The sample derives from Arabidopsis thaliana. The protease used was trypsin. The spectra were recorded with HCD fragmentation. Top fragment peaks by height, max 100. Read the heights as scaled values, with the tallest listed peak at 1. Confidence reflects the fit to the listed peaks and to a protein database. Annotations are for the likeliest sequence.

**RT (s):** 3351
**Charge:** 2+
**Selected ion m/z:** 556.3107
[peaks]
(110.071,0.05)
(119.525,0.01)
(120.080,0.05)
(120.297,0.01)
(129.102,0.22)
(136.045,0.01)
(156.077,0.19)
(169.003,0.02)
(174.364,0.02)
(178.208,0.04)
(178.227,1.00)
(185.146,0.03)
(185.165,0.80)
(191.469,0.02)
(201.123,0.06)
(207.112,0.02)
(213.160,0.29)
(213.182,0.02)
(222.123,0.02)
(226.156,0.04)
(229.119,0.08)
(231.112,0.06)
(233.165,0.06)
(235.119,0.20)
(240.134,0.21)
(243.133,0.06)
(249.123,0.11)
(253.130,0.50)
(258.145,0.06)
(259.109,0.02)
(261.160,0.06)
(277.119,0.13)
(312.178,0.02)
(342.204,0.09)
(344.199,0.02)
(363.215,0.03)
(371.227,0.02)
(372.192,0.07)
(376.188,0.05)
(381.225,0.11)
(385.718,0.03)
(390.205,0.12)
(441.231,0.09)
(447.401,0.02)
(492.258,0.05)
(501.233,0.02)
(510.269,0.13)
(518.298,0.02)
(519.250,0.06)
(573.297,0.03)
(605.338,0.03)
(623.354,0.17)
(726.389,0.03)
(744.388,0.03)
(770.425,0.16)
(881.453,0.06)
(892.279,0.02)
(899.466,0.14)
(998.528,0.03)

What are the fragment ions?
156.077 y1 +H
253.130 y2 +P
381.225 y3 +K
510.269 y4 +E
623.354 y5 +L
312.178 y5++
770.425 y6 +F
385.718 y6++
899.466 y7 +E
998.528 y8 +V
213.160 b2 +LV
342.204 b3 +E
235.119 y2-H2O
363.215 y3-H2O
492.258 y4-H2O
605.338 y5-H2O
881.453 y7-H2O
441.231 y7-H2O++
185.165 a2
201.123 int. VE-CO
226.156 int. KP
229.119 int. VE
233.165 int. FL-CO
240.134 int. EK-H2O
243.133 int. LE
249.123 int. EF-CO
258.145 int. EK
259.109 int. EF-H2O
261.160 int. FL
277.119 int. EF
371.227 int. LEK
372.192 int. EFL-H2O
376.188 int. VEF
390.205 int. EFL
518.298 int. FLEK
519.250 int. EFLE
110.071 imm. H
120.080 imm. F

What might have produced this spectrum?
LVEFLEKPH - very strong

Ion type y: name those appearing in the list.
y1, y2, y3, y4, y5, y6, y7 and y8.